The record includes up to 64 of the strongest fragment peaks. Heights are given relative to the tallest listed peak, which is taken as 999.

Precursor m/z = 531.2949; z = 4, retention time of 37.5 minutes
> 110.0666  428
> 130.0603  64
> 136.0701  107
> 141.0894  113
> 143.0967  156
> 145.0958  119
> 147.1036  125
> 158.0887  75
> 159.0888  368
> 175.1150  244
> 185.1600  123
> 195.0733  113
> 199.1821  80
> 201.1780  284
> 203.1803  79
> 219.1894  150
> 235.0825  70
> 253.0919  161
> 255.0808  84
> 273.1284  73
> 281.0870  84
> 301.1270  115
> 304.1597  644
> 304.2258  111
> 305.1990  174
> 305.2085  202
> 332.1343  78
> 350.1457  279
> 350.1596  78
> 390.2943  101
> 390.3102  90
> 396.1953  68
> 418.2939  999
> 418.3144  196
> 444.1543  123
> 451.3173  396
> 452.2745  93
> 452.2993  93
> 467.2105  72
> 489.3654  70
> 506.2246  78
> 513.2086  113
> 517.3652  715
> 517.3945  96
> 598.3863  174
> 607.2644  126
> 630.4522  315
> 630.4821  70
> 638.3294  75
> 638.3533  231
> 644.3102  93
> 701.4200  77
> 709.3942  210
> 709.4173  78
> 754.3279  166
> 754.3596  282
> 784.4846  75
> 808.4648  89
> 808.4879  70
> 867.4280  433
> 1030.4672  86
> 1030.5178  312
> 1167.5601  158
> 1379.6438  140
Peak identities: 304.1597 [y2+]; 506.2246 [y4+]; 607.2644 [y5+]; 754.3279 [y6+]; 867.4280 [y7+]; 1030.4672 [y8+]; 1167.5601 [y9+]; 1379.6438 [y11+]; 418.2939 [b1+]; 517.3652 [b2+]; 630.4522 [b3+]; 390.2943 [a1+]; 489.3654 [a2+]; 350.1457 [internal PDH]; 513.2086 [internal PDHY]
Peptide call: [iTRAQ8plex]-LVIIPDHYIFTSDER
Estimated confidence: 99%
Formula: C91[13C]7H152N23[15N]O28 | Monoisotopic mass: 2121.1413 Da | Intensity explained: 39% | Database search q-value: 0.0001 | Measured neutral mass: 2121.150 Da | Residues the ladder does not order: P5-D6, S12-D13, E14-R15

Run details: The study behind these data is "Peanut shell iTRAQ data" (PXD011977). In terms of species, the sample is from Arachis hypogaea. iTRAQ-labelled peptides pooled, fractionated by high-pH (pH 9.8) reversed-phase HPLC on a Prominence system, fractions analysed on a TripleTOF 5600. Digestion enzyme: trypsin. Mass spectrometer: TripleTOF 5600.